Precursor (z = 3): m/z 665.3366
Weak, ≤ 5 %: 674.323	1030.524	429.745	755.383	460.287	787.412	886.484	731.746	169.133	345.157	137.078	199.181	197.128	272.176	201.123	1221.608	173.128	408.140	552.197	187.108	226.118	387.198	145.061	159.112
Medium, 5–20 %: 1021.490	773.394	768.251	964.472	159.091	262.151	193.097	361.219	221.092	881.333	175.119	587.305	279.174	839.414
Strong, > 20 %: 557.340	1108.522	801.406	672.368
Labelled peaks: 175.119 is y1 +R, 262.151 is y2 +S, 361.219 is y3 +V, 460.287 is y4 +V, 557.340 is y5 +P, 279.174 is y5++, 672.368 is y6 +D, 801.406 is y7 +E, 964.472 is y8 +Y, 1021.490 is y9 +G, 1108.522 is y10 +S, 1221.608 is y11 +L, 187.108 is b2 +VS, 587.305 is b5 +K(gg)SA, 773.394 is b6 +W, 387.198 is b6++, 886.484 is b7 +L, 1030.524 is b9 +SG, 755.383 is b6-H2O, 159.112 is a2, 145.061 is internal SG, 169.133 is internal PV-CO, 173.128 is internal LS-CO, 193.097 is internal GY-CO, 197.128 is internal PV, 201.123 is internal LS, 221.092 is internal GY, 345.157 is internal SAW, 408.140 is internal YED, 159.091 is Imm-W
Suggested sequence: VSK(gg)SAWLSGYEDPVVSR
Chance of being right: 99%
Modifications: a diglycine remnant of ubiquitin on K3
Bond coverage: 13 of 16
Precursor neutral mass: 1992.988 Da

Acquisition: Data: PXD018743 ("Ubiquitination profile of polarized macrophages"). The material is from Mus musculus. The protease used was trypsin. Peptides were fragmented with HCD and the spectra were recorded on Q Exactive.